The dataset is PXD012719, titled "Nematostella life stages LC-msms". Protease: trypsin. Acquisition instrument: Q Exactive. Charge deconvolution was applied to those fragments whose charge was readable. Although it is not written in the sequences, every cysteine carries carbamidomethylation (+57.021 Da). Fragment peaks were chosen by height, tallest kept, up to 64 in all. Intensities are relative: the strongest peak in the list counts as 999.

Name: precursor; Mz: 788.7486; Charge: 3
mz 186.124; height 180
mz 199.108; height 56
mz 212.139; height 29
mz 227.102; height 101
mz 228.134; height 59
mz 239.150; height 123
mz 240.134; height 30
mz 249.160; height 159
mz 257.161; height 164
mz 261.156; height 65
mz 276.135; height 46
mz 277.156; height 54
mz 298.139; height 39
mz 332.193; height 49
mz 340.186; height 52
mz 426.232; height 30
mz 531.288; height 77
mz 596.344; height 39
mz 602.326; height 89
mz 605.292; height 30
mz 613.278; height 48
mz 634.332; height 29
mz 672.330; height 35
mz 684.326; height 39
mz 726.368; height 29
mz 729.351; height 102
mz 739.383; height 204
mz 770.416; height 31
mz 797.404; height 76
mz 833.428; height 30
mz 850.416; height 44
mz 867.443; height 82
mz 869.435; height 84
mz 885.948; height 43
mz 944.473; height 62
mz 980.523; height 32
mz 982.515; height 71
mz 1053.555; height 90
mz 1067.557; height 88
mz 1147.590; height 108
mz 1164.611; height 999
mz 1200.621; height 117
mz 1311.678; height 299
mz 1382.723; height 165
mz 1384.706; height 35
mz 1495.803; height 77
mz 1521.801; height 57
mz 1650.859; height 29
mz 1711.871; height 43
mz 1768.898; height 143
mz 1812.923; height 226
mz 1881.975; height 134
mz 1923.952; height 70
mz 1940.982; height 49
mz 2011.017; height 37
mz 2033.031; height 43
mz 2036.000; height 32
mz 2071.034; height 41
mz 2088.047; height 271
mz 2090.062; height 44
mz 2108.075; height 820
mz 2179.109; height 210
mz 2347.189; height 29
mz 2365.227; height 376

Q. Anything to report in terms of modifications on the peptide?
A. Modifications to report: none.

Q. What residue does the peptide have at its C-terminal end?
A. K, lysine.

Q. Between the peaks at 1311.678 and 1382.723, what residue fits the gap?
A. Taking the difference yields 71.045, in agreement with alanine (A), residue mass 71.037.

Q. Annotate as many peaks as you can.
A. 1164.611: y11 | 2108.075: y20 | 1311.678: y12 | 2179.109: y21 | 739.383: y7 | 186.124: b2 | 1382.723: y13 | 257.161: b3 | 1768.898: y17 | 1881.975: y18 | 239.150: b3-H2O | 1200.621: b12 | 1147.590: y11-NH3 | 227.102: int. PE | 1053.555: b11 | 602.326: y6 | 1067.557: y10 | 869.435: b9 | 867.443: y8 | 531.288: y5 | 1495.803: y14 | 982.515: b10 | 261.156: y2 | 199.108: int. PE-CO | 340.186: int. PEI | 332.193: y3 | 613.278: int. PEIGSE | 850.416: y8-NH3 | 2090.062: y20-H2O | 2033.031: b20 | 1711.871: y16 | 596.344: b6 | 298.139: int. APE | 2011.017: y19 | 1384.706: b14 | 980.523: y9 | 240.134: b3-NH3 | 426.232: int. KAPE | 634.332: int. PSLQHA

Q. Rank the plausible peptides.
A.
1. GKAPEIGSEIAFPSLQHAAQANK: 0.99

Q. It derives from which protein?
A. Protein CDV3 homolog (NEMVEDRAFT_v1g244991, A7SFV4), residues 171 to 193.